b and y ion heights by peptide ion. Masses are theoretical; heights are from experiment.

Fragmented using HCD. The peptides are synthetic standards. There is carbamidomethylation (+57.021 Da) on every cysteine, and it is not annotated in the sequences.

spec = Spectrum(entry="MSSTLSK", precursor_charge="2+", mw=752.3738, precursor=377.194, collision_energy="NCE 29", peaks=[(147.113,12,"y1"),(219.080,9,"b2"),(234.145,43,"y2"),(347.229,17,"y3"),(448.277,10,"y4"),(535.309,35,"y5"),(622.341,100,"y6")])

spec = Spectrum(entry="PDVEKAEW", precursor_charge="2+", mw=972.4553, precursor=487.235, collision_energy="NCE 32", peaks=[(205.097,72,"y1"),(213.087,100,"b2"),(312.155,27,"b3"),(385.190,13,"b7++"),(405.177,4,"y3"),(441.198,31,"b4"),(533.272,31,"y4"),(569.293,13,"b5"),(640.330,13,"b6"),(662.314,24,"y5"),(761.383,30,"y6"),(769.373,14,"b7"),(876.410,50,"y7")])

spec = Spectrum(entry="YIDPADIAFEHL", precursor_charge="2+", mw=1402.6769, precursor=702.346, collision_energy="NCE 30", peaks=[(132.102,4,"y1"),(269.161,43,"y2"),(277.155,63,"b2"),(392.182,60,"b3"),(398.203,18,"y3"),(458.232,2,"y8++"),(489.234,3,"b4"),(506.759,55,"y9++"),(545.272,32,"y4"),(560.271,3,"b5"),(564.272,13,"y10++"),(616.309,48,"y5"),(675.298,2,"b6"),(729.393,25,"y6"),(788.383,2,"b7"),(844.420,28,"y7"),(915.457,22,"y8"),(1012.510,100,"y9"),(1127.537,73,"y10"),(1240.621,3,"y11")])

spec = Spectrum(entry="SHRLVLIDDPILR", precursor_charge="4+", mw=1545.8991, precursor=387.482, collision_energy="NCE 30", peaks=[(175.119,24,"y1"),(225.098,6,"b2"),(247.645,2,"b4++"),(249.674,28,"y4++"),(288.203,100,"y2"),(297.180,17,"b5++"),(353.722,40,"b6++"),(381.199,4,"b3"),(382.880,1,"b10+++"),(401.287,38,"y3"),(410.264,18,"b7++"),(467.777,26,"b8++"),(494.283,4,"b4"),(498.340,23,"y4"),(525.291,34,"b9++"),(573.817,3,"b10++"),(593.352,19,"b5"),(706.436,23,"b6"),(819.520,2,"b7"),(934.547,2,"b8"),(1049.574,7,"b9")])

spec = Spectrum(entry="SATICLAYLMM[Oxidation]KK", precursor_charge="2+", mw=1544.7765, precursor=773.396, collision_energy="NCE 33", peaks=[(147.113,15,"y1"),(159.076,28,"b2"),(260.124,100,"b3"),(275.208,15,"y2"),(373.208,15,"b4"),(422.243,27,"y3"),(507.280,2,"y8++"),(533.239,8,"b5"),(553.284,36,"y4"),(587.295,33,"y9++"),(643.837,20,"y10++"),(646.323,4,"b6"),(666.368,29,"y5"),(694.361,23,"y11++"),(717.360,4,"b7"),(729.880,3,"y12++"),(829.431,53,"y6"),(880.423,2,"b8"),(900.468,72,"y7"),(1013.552,46,"y8"),(1173.583,87,"y9"),(1286.667,11,"y10"),(1387.715,5,"y11")])

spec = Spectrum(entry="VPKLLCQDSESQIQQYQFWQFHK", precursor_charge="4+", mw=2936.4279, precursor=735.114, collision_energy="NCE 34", peaks=[(147.113,38,"y1"),(187.104,8,"y4+++"),(197.128,53,"b2"),(284.172,84,"y2"),(325.223,16,"b3"),(431.240,81,"y3"),(438.307,28,"b4"),(477.758,8,"b8++"),(521.273,11,"b9++"),(551.392,28,"b5"),(559.299,59,"y4"),(592.288,9,"y8++"),(656.317,19,"y9++"),(693.340,12,"b12++"),(711.422,16,"b6"),(745.378,97,"y5"),(776.888,12,"y11++"),(839.481,14,"b7"),(840.918,9,"y12++"),(884.434,11,"y13++"),(892.446,100,"y6"),(954.508,22,"b8"),(992.471,8,"y15++"),(1020.505,41,"y7"),(1023.502,9,"b17++"),(1041.540,11,"b9"),(1170.582,11,"b10"),(1183.568,70,"y8"),(1257.614,12,"b11"),(1311.627,31,"y9"),(1439.686,25,"y10"),(1552.770,8,"y11")])

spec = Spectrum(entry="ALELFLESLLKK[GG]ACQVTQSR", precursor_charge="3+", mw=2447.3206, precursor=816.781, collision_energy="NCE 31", peaks=[(175.119,2,"y1"),(185.128,43,"b2"),(262.151,3,"y2"),(314.171,49,"b3"),(390.210,9,"y3"),(427.255,17,"b4"),(439.711,2,"y7++"),(491.257,15,"y4"),(574.324,15,"b5"),(590.326,10,"y5"),(596.299,6,"y9++"),(660.346,21,"y10++"),(687.408,5,"b6"),(716.888,21,"y11++"),(718.384,11,"y6"),(773.430,15,"y12++"),(816.450,10,"b7"),(816.946,47,"y13++"),(878.415,23,"y7"),(881.467,63,"y14++"),(903.482,3,"b8"),(930.008,3,"b15++"),(938.009,86,"y15++"),(949.452,18,"y8"),(1011.544,100,"y16++"),(1016.566,2,"b9"),(1068.086,41,"y17++"),(1132.607,39,"y18++"),(1191.590,10,"y9"),(1319.685,3,"y10"),(1432.769,2,"y11")])

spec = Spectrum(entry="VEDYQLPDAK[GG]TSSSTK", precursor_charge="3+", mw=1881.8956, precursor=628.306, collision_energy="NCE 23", peaks=[(229.118,34,"b2"),(344.145,8,"b3"),(422.225,1,"y4"),(426.725,2,"y7++"),(462.243,5,"y8++"),(507.209,2,"b4"),(509.257,3,"y5"),(519.757,2,"y9++"),(568.283,54,"y10++"),(610.304,9,"y6"),(624.825,20,"y11++"),(635.267,6,"b5"),(637.307,1,"b10++"),(688.854,8,"y12++"),(731.346,1,"b12++"),(748.351,11,"b6"),(770.386,13,"y13++"),(827.900,100,"y14++"),(852.442,3,"y7"),(892.421,35,"y15++"),(923.479,2,"y8"),(1038.506,2,"y9"),(1135.559,30,"y10"),(1248.643,4,"y11")])

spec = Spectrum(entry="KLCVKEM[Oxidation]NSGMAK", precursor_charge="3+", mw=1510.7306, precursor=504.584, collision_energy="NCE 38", peaks=[(147.113,100,"y1"),(218.150,82,"y2"),(242.186,18,"b2"),(349.190,14,"y3"),(402.217,14,"b3"),(406.212,25,"y4"),(493.244,39,"y5"),(501.285,29,"b4"),(506.234,29,"y9++"),(510.254,4,"b8++"),(555.768,14,"y10++"),(582.281,14,"b10++"),(607.287,32,"y6"),(629.380,7,"b5"),(635.783,36,"y11++"),(692.325,21,"y12++"),(754.322,14,"y7"),(883.365,21,"y8"),(1011.460,21,"y9"),(1110.528,7,"y10")])

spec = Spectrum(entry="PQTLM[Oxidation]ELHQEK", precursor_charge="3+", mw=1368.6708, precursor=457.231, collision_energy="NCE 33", peaks=[(147.113,41,"y1"),(226.119,84,"b2"),(271.140,24,"y4++"),(276.155,16,"y2"),(327.166,32,"b3"),(327.682,19,"y5++"),(392.203,25,"y6++"),(404.214,32,"y3"),(440.250,31,"b4"),(465.721,24,"y7++"),(483.739,4,"b8++"),(522.263,29,"y8++"),(541.273,100,"y4"),(547.769,5,"b9++"),(572.787,72,"y9++"),(587.286,23,"b5"),(612.290,1,"b10++"),(636.816,60,"y10++"),(654.357,32,"y5"),(716.328,14,"b6"),(783.400,100,"y6"),(829.412,3,"b7"),(930.435,39,"y7"),(966.471,3,"b8"),(1043.519,10,"y8"),(1144.567,2,"y9")])

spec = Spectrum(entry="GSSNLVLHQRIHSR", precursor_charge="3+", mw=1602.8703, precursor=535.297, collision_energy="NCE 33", peaks=[(145.061,9,"b2"),(175.119,5,"y1"),(262.151,1,"y2"),(334.701,2,"y5++"),(346.136,2,"b4"),(398.730,6,"y6++"),(459.220,4,"b5"),(467.260,25,"y7++"),(512.294,3,"y4"),(523.802,66,"y8++"),(573.336,100,"y9++"),(629.878,45,"y10++"),(686.900,40,"y11++"),(730.416,40,"y12++"),(808.431,1,"b8")])

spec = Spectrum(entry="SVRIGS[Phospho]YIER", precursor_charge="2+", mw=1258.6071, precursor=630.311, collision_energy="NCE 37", peaks=[(175.119,100,"y1"),(187.108,22,"b2"),(304.162,13,"y2"),(343.209,32,"b3"),(417.246,7,"y3"),(456.293,2,"b4"),(513.314,5,"b5"),(580.309,18,"y4")])

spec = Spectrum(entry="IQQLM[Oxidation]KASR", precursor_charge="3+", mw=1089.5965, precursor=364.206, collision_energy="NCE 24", peaks=[(175.119,15,"y1"),(242.150,27,"b2"),(262.151,17,"y2"),(304.663,12,"y5++"),(333.188,34,"y3"),(361.205,24,"y6++"),(370.208,7,"b3"),(425.234,61,"y7++"),(461.283,29,"y4"),(483.293,2,"b4"),(489.263,100,"y8++"),(608.318,20,"y5"),(721.403,15,"y6")])